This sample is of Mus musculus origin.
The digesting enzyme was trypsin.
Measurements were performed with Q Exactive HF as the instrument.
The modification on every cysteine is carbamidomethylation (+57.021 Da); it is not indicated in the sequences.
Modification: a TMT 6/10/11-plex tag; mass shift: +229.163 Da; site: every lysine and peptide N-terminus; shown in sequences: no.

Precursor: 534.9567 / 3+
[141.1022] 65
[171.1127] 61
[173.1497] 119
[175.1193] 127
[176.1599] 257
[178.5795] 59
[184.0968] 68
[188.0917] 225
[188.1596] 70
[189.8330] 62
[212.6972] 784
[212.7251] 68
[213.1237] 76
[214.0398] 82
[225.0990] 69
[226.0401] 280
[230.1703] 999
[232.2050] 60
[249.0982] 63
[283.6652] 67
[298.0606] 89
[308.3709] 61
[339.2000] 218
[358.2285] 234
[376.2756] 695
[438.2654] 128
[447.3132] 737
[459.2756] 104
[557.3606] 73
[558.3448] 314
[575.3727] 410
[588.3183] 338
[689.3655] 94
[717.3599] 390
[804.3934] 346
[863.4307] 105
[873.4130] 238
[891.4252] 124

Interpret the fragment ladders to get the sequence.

Precursor at m/z 534.9567 and 3+, hence neutral mass 1601.848 Da.

Beginning at water plus a proton (19.018), read the y ions from the C-terminus:
y1 376.2756: +357.2578 = K(+229.16)
y2 447.3132: +71.0376 = A
y3 575.3727: +128.0595 = Q
Subtracting the last y ion from MH+: 1027.48 = an unresolved gap

We read the b series from the N-terminus, starting from a proton (1.007):
b1 358.2285: +357.2212 = Q with the terminal +229.16
b2 459.2756: +101.0471 = T
b3 588.3183: +129.0427 = E
b4 717.3599: +129.0416 = E
b5 804.3934: +87.0335 = S
b6 891.4252: +87.0318 = S

Across the two ladders, b 891.4252 to the complement of y 575.3727: 137.06 = H

Calculated mass 1601.841 Da; matched peptide QTEESSHQAK.

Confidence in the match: 99%
Labelled peaks: y1 at 376.2756 | y2 at 447.3132 | y3 at 575.3727 | b1 at 358.2285 | b2 at 459.2756 | b3 at 588.3183 | b4 at 717.3599 | b5 at 804.3934 | b6 at 891.4252 | y3-H2O at 557.3606 | y3-NH3 at 558.3448 | b6-H2O at 873.4130 | a4 at 689.3655 | a6 at 863.4307 | SH internal at 225.0990 | intact tag at 230.1703